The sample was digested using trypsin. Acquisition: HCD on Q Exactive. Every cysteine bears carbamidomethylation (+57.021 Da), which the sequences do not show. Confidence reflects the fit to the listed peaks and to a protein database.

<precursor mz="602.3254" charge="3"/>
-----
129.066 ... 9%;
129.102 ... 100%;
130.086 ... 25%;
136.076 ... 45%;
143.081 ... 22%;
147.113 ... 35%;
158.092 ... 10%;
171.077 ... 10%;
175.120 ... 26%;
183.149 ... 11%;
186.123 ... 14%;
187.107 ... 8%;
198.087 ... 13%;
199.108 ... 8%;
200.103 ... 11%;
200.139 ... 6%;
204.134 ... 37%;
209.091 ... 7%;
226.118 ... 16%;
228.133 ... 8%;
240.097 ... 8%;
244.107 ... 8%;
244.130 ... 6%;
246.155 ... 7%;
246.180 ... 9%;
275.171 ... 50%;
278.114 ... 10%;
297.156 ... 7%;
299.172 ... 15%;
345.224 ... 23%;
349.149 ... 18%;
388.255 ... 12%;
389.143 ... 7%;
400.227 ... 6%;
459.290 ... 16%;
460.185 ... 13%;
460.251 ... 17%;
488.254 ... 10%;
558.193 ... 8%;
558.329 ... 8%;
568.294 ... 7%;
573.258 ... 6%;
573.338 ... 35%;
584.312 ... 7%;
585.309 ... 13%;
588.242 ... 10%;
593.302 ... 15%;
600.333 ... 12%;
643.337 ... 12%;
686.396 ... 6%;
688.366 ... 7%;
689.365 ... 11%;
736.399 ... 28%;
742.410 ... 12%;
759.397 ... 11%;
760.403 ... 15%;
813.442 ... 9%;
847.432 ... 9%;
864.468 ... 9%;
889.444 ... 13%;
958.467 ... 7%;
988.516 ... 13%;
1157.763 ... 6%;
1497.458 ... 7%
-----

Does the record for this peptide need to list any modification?
No, there is none to report.

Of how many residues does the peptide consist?
The peptide is 18 residues long.

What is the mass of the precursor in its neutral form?
1803.954 Da, which is the difference m/z − 1.00728 multiplied by 3.

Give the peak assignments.
| m/z | ion |
|---|---|
| 129.066 | internal AG |
| 129.102 | y1-H2O |
| 130.086 | y1-NH3 |
| 136.076 | immonium Y |
| 143.081 | b2 |
| 147.113 | y1 |
| 186.123 | y2-H2O |
| 187.107 | y2-NH3 |
| 200.103 | internal AQ |
| 204.134 | y2 |
| 226.118 | b3-H2O |
| 228.133 | internal GVA |
| 244.130 | b3 |
| 275.171 | y3 |
| 278.114 | internal YN |
| 299.172 | internal VAQ |
| 349.149 | internal YNA |
| 388.255 | y4 |
| 459.290 | y5 |
| 488.254 | y9-NH3^2+ |
| 573.338 | y6 |
| 643.337 | b7 |
| 736.399 | y7 |
| 742.410 | b8 |
| 813.442 | b9 |
| 847.432 | y8-NH3 |
| 864.468 | y8 |

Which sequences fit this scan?
AATDKVGVAQQYNALAGK, probability 0.99

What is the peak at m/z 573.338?
The ion at m/z 573.338 is y6, corresponding to the last 6 residues (NALAGK), charge 1+.

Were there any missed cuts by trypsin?
1, on the C-terminal side of K5.

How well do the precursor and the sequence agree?
The theoretical value, m/z 602.3232, yields a relative error of +3.6 ppm.

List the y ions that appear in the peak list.
y1, y2, y3, y4, y5, y6, y7 and y8.